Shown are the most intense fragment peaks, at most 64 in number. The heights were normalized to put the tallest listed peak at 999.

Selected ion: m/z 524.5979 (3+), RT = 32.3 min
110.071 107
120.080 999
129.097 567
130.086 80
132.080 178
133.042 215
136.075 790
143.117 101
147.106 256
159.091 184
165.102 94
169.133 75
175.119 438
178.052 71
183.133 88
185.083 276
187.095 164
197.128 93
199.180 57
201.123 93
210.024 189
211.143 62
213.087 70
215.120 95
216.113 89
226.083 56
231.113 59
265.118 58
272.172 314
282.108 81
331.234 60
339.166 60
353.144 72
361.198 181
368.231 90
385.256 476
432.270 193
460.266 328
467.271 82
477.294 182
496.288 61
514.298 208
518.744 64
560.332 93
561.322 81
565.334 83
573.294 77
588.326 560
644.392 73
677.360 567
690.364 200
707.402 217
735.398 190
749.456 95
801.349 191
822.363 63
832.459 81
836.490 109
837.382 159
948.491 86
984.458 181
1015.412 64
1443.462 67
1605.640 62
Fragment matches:
175.12 y1+
385.26 y3+
514.30 y4+
677.36 y5+
837.38 y6+
984.46 y7+
361.20 b3+
460.27 b4+
588.33 b5+
735.40 b6+
368.23 y3-NH3+
496.29 y4-H2O+
432.27 a4+
560.33 a5+
707.40 a6+
211.14 internal PI
120.08 imm F
133.04 imm C(cam)
136.08 imm Y
Candidate peptides:
1. RGFVQFC[+57.0215]YEPIR	confident
Molecular formula: C72H106N20O18S | Calculated mass: 1570.7715 Da | Error: +0.3 ppm | Explained intensity: 53% | Backbone bonds with an ion: 8 of 11 | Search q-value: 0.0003 | Neutral mass: 1570.772 Da | Order taken from the database: R1-F3, P10-I11

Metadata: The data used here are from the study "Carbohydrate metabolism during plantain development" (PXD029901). This one is from Musa AAB Group. Conditions of this sample: material: fruit pulp; extract: phenol extraction, ammonium acetate precipitation, tryptic digest. Peptides were produced with trypsin as the protease. The instrument was Q Exactive.